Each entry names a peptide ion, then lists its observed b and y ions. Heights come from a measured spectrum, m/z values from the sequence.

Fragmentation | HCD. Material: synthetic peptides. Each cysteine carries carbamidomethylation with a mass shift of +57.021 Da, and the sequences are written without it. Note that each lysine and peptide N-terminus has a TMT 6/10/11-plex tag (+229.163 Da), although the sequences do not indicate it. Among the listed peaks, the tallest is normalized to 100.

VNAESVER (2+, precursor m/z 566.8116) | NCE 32
mz[175.119] = 100 [y1]
mz[329.239] = 28 [b1]
mz[443.282] = 8 [b2]
mz[490.262] = 33 [y4]
mz[514.319] = 8 [b3]
mz[619.305] = 5 [y5]
mz[643.361] = 40 [b4]
mz[690.342] = 9 [y6]
mz[730.393] = 38 [b5]
mz[804.385] = 44 [y7]
mz[829.462] = 32 [b6]
mz[958.504] = 51 [b7]

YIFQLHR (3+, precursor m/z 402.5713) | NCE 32
mz[156.593] = 11 [y2++]
mz[175.119] = 52 [y1]
mz[213.135] = 6 [y3++]
mz[312.178] = 45 [y2]
mz[350.698] = 2 [y5++]
mz[393.234] = 100 [b1]
mz[425.262] = 55 [y3]
mz[506.318] = 98 [b2]
mz[553.320] = 25 [y4]
mz[653.386] = 23 [b3]
mz[700.389] = 5 [y5]
mz[781.445] = 6 [b4]

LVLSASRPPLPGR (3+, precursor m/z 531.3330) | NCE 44
mz[175.119] = 57 [y1]
mz[232.140] = 4 [y2]
mz[270.169] = 6 [y5++]
mz[318.695] = 13 [y6++]
mz[329.193] = 55 [y3]
mz[343.254] = 73 [b1]
mz[396.746] = 1 [y7++]
mz[440.262] = 2 [y8++]
mz[442.323] = 79 [b2]
mz[475.780] = 3 [y9++]
mz[478.808] = 27 [b7++]
mz[519.296] = 5 [y10++]
mz[527.335] = 4 [b8++]
mz[539.330] = 57 [y5]
mz[555.407] = 49 [b3]
mz[575.838] = 9 [y11++]
mz[632.403] = 5 [b10++]
mz[636.383] = 100 [y6]
mz[642.439] = 44 [b4]
mz[713.476] = 19 [b5]
mz[800.508] = 12 [b6]
mz[1037.585] = 2 [y10]
mz[1150.669] = 2 [y11]

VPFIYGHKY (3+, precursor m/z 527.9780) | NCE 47
mz[329.239] = 100 [b1]
mz[338.703] = 5 [y3++]
mz[367.213] = 1 [y4++]
mz[426.291] = 15 [b2]
mz[539.339] = 39 [y2]
mz[573.360] = 63 [b3]
mz[676.398] = 7 [y3]
mz[686.444] = 14 [b4]
mz[733.419] = 14 [y4]
mz[849.507] = 3 [b5]
mz[896.483] = 6 [y5]
mz[906.529] = 3 [b6]

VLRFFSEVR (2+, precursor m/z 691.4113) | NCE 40
mz[175.119] = 77 [y1]
mz[274.187] = 100 [y2]
mz[329.239] = 24 [b1]
mz[403.230] = 3 [y3]
mz[442.323] = 14 [b2]
mz[554.821] = 15 [b7++]
mz[598.424] = 6 [b3]
mz[604.355] = 6 [b8++]
mz[637.330] = 6 [y5]
mz[784.399] = 14 [y6]
mz[979.593] = 6 [b6]
mz[1108.635] = 30 [b7]

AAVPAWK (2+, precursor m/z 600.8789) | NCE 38
mz[301.207] = 29 [b1]
mz[365.726] = 1 [y4++]
mz[372.244] = 100 [b2]
mz[376.276] = 27 [y1]
mz[471.313] = 67 [b3]
mz[562.355] = 23 [y2]
mz[568.366] = 2 [b4]
mz[633.392] = 8 [y3]
mz[639.403] = 8 [b5]
mz[730.445] = 82 [y4]
mz[825.482] = 2 [b6]
mz[829.513] = 6 [y5]
mz[900.550] = 5 [y6]

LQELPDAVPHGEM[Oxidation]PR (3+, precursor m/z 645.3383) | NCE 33
mz[272.172] = 4 [y2]
mz[343.254] = 6 [b1]
mz[371.669] = 39 [y6++]
mz[419.207] = 2 [y3]
mz[420.195] = 52 [y7++]
mz[469.729] = 2 [y8++]
mz[471.313] = 10 [b2]
mz[505.248] = 2 [y9++]
mz[548.250] = 3 [y4]
mz[600.355] = 57 [b3]
mz[605.271] = 31 [y5]
mz[611.288] = 1 [y11++]
mz[713.440] = 100 [b4]
mz[742.330] = 14 [y6]
mz[839.383] = 69 [y7]
mz[925.519] = 53 [b6]
mz[938.451] = 3 [y8]
mz[996.556] = 68 [b7]
mz[1009.488] = 2 [y9]
mz[1095.625] = 31 [b8]
mz[1221.568] = 4 [y11]

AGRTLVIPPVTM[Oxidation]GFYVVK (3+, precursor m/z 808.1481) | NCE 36
mz[120.081] = 8 [immonium F]
mz[257.669] = 2 [b3++]
mz[301.207] = 3 [b1]
mz[308.192] = 3 [b4++]
mz[364.734] = 6 [b5++]
mz[376.276] = 74 [y1]
mz[414.269] = 28 [b6++]
mz[470.811] = 46 [b7++]
mz[475.344] = 83 [y2]
mz[514.330] = 2 [b3]
mz[519.337] = 76 [b8++]
mz[567.863] = 33 [b9++]
mz[574.413] = 64 [y3]
mz[615.378] = 2 [b4]
mz[617.398] = 38 [b10++]
mz[667.922] = 36 [b11++]
mz[693.389] = 4 [y10++]
mz[728.462] = 5 [b5]
mz[737.476] = 72 [y4]
mz[741.439] = 11 [b12++]
mz[741.915] = 38 [y11++]
mz[769.950] = 21 [b13++]
mz[827.530] = 35 [b6]
mz[843.484] = 15 [b14++]
mz[884.544] = 20 [y5]
mz[925.016] = 6 [b15++]
mz[940.614] = 100 [b7]
mz[974.550] = 3 [b16++]
mz[1037.667] = 2 [b8]
mz[1088.601] = 5 [y7]
mz[1189.649] = 9 [y8]
mz[1233.788] = 20 [b10]
mz[1288.717] = 1 [y9]
mz[1334.836] = 7 [b11]
mz[1385.770] = 6 [y10]
mz[1482.823] = 4 [y11]